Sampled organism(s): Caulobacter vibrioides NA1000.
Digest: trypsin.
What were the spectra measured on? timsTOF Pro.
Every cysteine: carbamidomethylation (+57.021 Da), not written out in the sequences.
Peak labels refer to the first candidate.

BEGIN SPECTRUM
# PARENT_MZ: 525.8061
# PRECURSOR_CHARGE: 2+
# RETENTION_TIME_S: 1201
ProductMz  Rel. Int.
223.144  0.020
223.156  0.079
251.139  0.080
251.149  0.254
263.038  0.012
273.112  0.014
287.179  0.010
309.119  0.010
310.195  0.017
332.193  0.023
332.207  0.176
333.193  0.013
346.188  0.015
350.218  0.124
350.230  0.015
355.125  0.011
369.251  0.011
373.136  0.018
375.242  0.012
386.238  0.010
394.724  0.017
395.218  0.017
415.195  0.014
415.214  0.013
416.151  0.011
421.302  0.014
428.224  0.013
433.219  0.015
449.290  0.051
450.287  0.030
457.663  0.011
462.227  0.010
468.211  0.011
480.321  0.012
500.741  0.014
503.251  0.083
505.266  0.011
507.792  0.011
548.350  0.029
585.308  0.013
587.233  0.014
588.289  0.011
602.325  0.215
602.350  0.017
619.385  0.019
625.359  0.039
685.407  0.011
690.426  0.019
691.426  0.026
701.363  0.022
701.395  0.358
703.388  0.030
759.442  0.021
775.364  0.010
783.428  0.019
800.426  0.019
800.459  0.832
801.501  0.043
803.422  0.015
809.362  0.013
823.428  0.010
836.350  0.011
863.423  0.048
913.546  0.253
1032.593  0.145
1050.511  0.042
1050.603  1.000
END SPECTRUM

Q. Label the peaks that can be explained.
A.
mz,ion
1050.603,precursor
800.459,y8
701.395,y7
251.149,b2
913.546,y9
602.325,y6
332.207,b3-H2O
350.218,b3
503.251,y5
223.156,a2
449.290,b4
548.350,b5
619.385,b6
783.428,y8-NH3
690.426,b7
310.195,b6^2
415.195,y4-NH3
585.308,y6-NH3
369.251,internal VVVA

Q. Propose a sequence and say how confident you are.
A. HLVVVAAADR
Estimated confidence: very high